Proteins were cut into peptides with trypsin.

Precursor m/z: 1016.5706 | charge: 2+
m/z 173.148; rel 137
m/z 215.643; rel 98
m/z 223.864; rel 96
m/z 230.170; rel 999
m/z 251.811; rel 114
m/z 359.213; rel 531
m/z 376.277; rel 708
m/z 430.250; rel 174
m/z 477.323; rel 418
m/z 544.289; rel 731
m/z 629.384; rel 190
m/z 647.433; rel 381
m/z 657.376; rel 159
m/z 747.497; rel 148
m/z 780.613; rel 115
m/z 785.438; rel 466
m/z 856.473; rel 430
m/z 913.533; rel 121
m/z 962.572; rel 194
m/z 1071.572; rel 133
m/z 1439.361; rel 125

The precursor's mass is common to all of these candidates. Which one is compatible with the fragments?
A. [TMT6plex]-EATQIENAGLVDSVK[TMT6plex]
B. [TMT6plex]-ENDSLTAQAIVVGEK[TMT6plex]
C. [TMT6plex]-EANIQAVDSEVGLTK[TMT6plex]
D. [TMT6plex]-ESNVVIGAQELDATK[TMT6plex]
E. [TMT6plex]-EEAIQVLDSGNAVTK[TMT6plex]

C
Matched b and y ions by option: 3 for A, 2 for B, 10 for C, 3 for D and 4 for E.

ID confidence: high, 99%
Peak labels: 376.277 (y1), 477.323 (y2), 647.433 (y4), 962.572 (y7), 359.213 (b1), 430.250 (b2), 544.289 (b3), 657.376 (b4), 785.438 (b5), 856.473 (b6), 629.384 (a4), 230.170 (cleaved tag)